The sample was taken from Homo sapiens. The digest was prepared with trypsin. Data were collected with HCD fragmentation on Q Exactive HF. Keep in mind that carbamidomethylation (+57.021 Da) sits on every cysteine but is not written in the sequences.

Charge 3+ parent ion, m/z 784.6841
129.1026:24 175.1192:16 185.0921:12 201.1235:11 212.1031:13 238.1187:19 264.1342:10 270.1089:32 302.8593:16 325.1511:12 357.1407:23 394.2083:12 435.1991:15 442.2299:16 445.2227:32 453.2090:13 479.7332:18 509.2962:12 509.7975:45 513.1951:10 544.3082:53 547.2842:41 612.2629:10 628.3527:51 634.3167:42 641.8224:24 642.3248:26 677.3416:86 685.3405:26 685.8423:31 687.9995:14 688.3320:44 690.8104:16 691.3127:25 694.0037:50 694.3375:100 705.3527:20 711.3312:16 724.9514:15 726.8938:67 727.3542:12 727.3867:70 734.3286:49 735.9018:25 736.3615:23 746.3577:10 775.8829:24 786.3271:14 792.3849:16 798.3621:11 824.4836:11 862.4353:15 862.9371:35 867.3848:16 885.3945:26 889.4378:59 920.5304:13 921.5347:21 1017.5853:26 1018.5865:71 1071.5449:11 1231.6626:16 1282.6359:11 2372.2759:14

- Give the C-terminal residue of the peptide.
  R = arginine.

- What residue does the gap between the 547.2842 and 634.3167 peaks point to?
  A gap of 87.0325 fits serine (S), residue mass 87.0320.

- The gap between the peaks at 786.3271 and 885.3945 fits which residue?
  A difference of 99.0674 is observed; it matches valine (V), residue mass 99.0684.

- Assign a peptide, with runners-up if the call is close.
  SSPGDSPSAVSPNLS[Phospho]PSASPTSSR
Match confidence: 99%

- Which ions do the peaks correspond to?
  175.1192 (y1), 270.1089 (internal PGD), 357.1407 (internal SPGD), 442.2299 (internal PSAVS), 445.2227 (y9++), 479.7332 (y10-H3PO4++), 513.1951 (b6-H2O), 547.2842 (y5), 634.3167 (y6), 641.8224 (y13-H3PO4++), 642.3248 (y13-H3PO4++ iso1), 685.3405 (y14-H3PO4++), 685.8423 (y14-H3PO4++ iso1), 688.3320 (y7-NH3), 690.8104 (y13++), 691.3127 (y13++ iso1), 705.3527 (y7), 734.3286 (y14++), 786.3271 (b9), 792.3849 (y8), 862.4353 (y18-H3PO4++), 867.3848 (b10-H2O), 885.3945 (b10), 889.4378 (y9), 1071.5449 (y11-H3PO4), 1282.6359 (y13-H3PO4)